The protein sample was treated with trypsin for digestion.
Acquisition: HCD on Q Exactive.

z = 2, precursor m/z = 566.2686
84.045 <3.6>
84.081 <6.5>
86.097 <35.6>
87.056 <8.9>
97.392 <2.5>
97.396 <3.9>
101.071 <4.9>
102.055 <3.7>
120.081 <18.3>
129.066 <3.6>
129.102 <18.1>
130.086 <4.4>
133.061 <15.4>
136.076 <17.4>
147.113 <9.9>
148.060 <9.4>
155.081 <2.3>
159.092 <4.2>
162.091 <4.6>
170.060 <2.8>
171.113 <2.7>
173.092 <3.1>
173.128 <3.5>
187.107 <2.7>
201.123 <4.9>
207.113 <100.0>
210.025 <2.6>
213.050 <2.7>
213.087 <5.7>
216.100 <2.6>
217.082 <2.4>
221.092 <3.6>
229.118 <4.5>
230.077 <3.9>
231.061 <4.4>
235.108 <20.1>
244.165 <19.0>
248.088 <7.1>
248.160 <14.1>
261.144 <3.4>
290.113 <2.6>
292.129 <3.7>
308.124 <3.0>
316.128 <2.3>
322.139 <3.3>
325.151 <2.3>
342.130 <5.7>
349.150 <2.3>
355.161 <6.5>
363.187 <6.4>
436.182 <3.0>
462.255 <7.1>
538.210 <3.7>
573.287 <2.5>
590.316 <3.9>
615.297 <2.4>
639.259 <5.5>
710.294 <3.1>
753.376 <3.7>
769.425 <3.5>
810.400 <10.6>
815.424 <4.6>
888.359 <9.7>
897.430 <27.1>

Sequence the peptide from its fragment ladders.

Charge 2+ and m/z 566.2686 put the neutral mass of the precursor at 1130.523 Da.

y series, read from the C-terminus, beginning at water plus a proton (19.018):
y1 147.113: +128.095 = K
y2 248.160: +101.047 = T
y3 363.187: +115.027 = D
y4 462.255: +99.068 = V
y5 590.316: +128.061 = Q
y6 753.376: +163.060 = Y
y7 810.400: +57.024 = G
y8 897.430: +87.030 = S
The whole peptide (MH+) lies 234.10 above the last y ion, matching a gap that fits A + Y, or F + S, or H + P (order open)

b series | from N-terminus | start H+ (1.007):
b2 235.108: +234.101 = a gap that fits A + Y, or F + S, or H + P (order open)
b3 322.139: +87.031 = S

Result: [234.101]SGYQVDTK, incomplete where a mass is shown.

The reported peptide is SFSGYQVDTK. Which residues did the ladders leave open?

Gap 234.101 -> SF (234.100)
Calculated mass 1130.524 Da; observed 1130.523 Da.

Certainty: 99%
Labelled peaks: 84.045 -> imm. Q-17; 84.081 -> imm. K-17; 101.071 -> imm. Q; 120.081 -> imm. F; 129.102 -> y1-18; 130.086 -> y1-17; 136.076 -> imm. Y; 147.113 -> y1; 207.113 -> a2; 217.082 -> internal DT; 221.092 -> internal GY; 235.108 -> b2; 248.160 -> y2; 290.113 -> internal SGY-18; 292.129 -> internal YQ; 308.124 -> internal SGY; 322.139 -> b3; 349.150 -> internal GYQ; 363.187 -> y3; 436.182 -> internal SGYQ; 462.255 -> y4; 573.287 -> y5-17; 590.316 -> y5; 753.376 -> y6; 810.400 -> y7; 897.430 -> y8